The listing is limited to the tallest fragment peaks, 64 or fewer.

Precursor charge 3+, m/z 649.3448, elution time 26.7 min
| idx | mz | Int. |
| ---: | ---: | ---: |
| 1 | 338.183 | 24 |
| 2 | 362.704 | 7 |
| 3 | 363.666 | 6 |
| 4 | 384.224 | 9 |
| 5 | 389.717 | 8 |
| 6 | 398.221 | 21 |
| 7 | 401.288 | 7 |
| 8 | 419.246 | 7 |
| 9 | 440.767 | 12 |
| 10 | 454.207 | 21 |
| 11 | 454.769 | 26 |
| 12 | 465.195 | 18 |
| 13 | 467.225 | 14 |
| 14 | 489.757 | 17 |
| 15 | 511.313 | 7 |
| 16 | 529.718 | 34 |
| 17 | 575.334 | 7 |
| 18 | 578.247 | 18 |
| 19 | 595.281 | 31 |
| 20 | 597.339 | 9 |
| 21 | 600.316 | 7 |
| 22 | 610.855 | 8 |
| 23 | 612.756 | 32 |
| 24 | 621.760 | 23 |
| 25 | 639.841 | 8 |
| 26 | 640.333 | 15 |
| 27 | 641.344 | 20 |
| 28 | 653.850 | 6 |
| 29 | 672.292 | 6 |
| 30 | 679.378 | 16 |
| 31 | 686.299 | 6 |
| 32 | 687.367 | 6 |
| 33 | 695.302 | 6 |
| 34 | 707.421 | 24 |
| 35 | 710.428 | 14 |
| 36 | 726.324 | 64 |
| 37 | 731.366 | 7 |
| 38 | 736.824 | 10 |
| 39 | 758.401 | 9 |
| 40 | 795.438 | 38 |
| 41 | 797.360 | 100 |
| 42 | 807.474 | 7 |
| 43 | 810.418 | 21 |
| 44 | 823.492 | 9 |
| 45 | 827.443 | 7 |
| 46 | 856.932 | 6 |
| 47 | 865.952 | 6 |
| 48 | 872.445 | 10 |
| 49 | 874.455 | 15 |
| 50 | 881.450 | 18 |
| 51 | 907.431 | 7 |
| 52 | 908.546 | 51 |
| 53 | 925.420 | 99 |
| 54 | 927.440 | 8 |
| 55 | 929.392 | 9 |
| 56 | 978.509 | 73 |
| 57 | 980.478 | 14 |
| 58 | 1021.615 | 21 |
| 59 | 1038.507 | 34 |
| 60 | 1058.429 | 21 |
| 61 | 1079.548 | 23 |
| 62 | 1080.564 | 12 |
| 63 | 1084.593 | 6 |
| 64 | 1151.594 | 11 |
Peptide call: TPPKTQAALLQAMQEYR
Confidence in the match: confident
Modifications: none; Formula: C85H140N24O26S; Theoretical neutral mass: 1945.0091 Da; Mass error: +1.8 ppm; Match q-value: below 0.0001; From protein: ATPase, AAA family (MXAN_6610, Q1CXZ5); Order taken from the database: T1-P2, P3-A7, Y16-R17
Annotated peaks: 338.183 = y2; 467.225 = y3; 595.281 = y4; 726.324 = y5; 363.666 = y5 2+; 797.360 = y6; 925.420 = y7; 1038.507 = y8; 1151.594 = y9; 874.455 = y15 2+; 362.704 = b7 2+; 795.438 = b8; 398.221 = b8 2+; 454.769 = b9 2+; 1021.615 = b10; 511.313 = b10 2+; 575.334 = b11 2+; 610.855 = b12 2+; 454.207 = y7-H2O 2+; 865.952 = y15-NH3 2+; 384.224 = int. QAAL; 597.339 = int. PKTQAA
Likely co-fragmented peptide: RYGHNEGDEPSFTQPAMYDIIR, 4+, precursor 649.80. Ions: 401.288 = y3; 679.378 = y5; 810.418 = y6; 929.392 = b8; 978.509 = y8; 1058.429 = b9

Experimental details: Biological source: Myxococcus xanthus DK 1622. Experimental condition: strain: DK1622 background; material: cells. The protease used was trypsin. Fragment spectra were generated by HCD and measured on Orbitrap Exploris 480.